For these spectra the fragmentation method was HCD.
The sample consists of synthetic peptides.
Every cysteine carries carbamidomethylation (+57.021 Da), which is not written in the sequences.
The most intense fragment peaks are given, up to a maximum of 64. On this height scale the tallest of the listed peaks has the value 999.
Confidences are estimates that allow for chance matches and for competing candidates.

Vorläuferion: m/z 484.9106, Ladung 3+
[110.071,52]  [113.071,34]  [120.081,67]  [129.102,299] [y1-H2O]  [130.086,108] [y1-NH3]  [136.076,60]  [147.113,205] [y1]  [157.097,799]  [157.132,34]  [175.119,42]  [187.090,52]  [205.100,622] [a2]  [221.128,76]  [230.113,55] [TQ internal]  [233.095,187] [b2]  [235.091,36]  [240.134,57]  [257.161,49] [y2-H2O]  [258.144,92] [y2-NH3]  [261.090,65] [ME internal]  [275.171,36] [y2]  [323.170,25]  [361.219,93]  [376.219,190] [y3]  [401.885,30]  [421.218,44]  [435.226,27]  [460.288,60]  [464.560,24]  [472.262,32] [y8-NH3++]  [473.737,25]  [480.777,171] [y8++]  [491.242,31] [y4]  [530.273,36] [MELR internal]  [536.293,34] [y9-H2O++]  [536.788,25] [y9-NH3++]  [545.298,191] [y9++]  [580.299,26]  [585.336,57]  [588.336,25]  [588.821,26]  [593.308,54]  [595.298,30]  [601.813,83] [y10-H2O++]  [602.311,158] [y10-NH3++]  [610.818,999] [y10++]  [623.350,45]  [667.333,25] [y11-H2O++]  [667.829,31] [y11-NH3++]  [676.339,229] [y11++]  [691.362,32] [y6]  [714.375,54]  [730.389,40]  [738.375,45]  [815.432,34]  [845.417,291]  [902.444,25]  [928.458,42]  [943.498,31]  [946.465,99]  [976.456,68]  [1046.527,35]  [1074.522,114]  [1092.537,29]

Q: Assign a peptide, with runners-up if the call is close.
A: TMMELRSLDTQK (near certain)
Probably mixed in: TFHSLKDYVSVR (3+, m/z 484.59): 175.12 (y1); 361.22 (y3); 460.29 (y4); 623.35 (y5); 738.38 (y6)